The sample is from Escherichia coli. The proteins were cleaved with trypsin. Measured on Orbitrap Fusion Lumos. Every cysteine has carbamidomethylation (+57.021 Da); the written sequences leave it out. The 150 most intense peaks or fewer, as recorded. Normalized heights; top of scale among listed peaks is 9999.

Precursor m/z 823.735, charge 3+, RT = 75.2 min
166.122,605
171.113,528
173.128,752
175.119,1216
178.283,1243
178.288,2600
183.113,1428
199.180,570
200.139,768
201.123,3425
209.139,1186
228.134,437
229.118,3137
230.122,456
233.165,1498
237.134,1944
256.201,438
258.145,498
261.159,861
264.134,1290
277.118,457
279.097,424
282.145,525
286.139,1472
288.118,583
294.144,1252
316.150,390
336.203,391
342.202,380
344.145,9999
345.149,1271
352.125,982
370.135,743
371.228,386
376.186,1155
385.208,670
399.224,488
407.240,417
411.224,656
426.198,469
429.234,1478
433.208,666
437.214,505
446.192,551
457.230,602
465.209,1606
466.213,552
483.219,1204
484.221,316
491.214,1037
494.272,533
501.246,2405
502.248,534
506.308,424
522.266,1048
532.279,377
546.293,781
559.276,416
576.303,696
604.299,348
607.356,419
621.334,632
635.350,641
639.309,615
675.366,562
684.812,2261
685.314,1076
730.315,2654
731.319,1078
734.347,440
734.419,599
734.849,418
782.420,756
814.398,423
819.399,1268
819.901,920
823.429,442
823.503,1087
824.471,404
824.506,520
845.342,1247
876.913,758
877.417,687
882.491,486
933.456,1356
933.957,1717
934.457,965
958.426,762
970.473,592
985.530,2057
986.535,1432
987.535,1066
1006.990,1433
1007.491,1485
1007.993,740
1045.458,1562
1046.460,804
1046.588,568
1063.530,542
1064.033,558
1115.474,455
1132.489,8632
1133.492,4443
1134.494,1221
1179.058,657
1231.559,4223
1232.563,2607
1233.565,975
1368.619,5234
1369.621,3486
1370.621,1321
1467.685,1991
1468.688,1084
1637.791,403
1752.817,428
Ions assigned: 175.119 -> y1 +R, 501.246 -> y3 +YY, 730.315 -> y5 +ND, 845.342 -> y6 +D, 958.426 -> y7 +L, 1045.458 -> y8 +S, 1132.489 -> y9 +S, 1231.559 -> y10 +V, 1368.619 -> y11 +H, 684.812 -> y11(2+), 1467.685 -> y12 +V, 734.347 -> y12(2+), 1637.791 -> y14 +GL, 819.399 -> y14(2+), 1752.817 -> y15 +D, 876.913 -> y15(2+), 933.456 -> y16(2+) +I, 1006.990 -> y17(2+) +F, 1063.530 -> y18(2+) +L, 229.118 -> b2 +LD, 344.145 -> b3 +D, 457.230 -> b4 +L, 604.299 -> b5 +F, 1115.474 -> y9-NH3, 814.398 -> b7-H2O, 201.123 -> a2, 316.150 -> a3, 429.234 -> a4, 576.303 -> a5, 171.113 -> internal-GL, 209.139 -> internal-VH-CO, 233.165 -> internal-LF-CO, 237.134 -> internal-VH, 261.159 -> internal-LF, 279.097 -> internal-DY, 286.139 -> internal-IDG, 336.203 -> internal-VHV, 376.186 -> internal-DLF, 385.208 -> internal-DGLV, 399.224 -> internal-IDGL, 407.240 -> internal-GLVH, 433.208 -> internal-FIDG, 491.214 -> internal-DDLF, 230.122 -> b2 isotope, 345.149 -> b3 isotope, 502.248 -> y3 isotope, 685.314 -> y11(2+) isotope, 731.319 -> y5 isotope, 734.849 -> y12(2+) isotope, 819.901 -> y14(2+) isotope, 877.417 -> y15(2+) isotope, 933.957 -> y16(2+) isotope, 934.457 -> y16(2+) 2nd isotope, 1007.491 -> y17(2+) isotope, 1007.993 -> y17(2+) 2nd isotope, 1046.460 -> y8 isotope, 1064.033 -> y18(2+) isotope, 1133.492 -> y9 isotope, 1134.494 -> y9 2nd isotope, 1232.563 -> y10 isotope, 1233.565 -> y10 2nd isotope, 1369.621 -> y11 isotope, 1370.621 -> y11 2nd isotope, 1468.688 -> y12 isotope
Assignment: LDDLFIDGLVHVSSLDNDYYR
Reliability: 99%
Calculated mass: 2468.1860 Da | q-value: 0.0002 | Species: Escherichia coli | Precursor neutral mass: 2468.183 Da